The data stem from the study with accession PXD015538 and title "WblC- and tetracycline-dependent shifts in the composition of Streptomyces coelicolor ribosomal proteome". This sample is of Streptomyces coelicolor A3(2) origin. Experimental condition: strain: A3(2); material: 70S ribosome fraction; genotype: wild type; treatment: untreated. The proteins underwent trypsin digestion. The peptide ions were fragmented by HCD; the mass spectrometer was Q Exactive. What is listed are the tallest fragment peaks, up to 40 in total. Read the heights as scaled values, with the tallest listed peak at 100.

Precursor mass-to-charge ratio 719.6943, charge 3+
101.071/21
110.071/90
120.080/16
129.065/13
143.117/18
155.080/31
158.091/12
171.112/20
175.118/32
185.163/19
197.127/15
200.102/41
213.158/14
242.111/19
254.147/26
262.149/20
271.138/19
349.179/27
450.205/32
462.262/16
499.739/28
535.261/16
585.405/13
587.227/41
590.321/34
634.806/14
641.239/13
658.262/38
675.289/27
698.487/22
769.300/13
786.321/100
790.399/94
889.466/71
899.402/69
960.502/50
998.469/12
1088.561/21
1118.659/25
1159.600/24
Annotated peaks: y1 +R (175.118); y2 +S (262.149); y3 +S (349.179); y4 +L (462.262); y5 +Q (590.321); y7 +AE (790.399); y8 +V (889.466); y9 +A (960.502); y10 +Q (1088.561); y11 +A (1159.600); b2 +[Carbamidomethyl]-SP (242.111); b5 +ETD (587.227); b6 +A (658.262); b7 +Q (786.321); b8 +L (899.402); b9 +V (998.469); y1-NH3 (158.091); b7-NH3 (769.300); internal VA-CO (143.117); internal VA (171.112); internal LV-CO (185.163); internal AQ (200.102); internal LV (213.158); internal AQA (271.138); immonium Q (101.071)
Peptide: [Carbamidomethyl]-SPETDAQLVAQAVAEQLSSR, probability 45% / none of these, probability 55%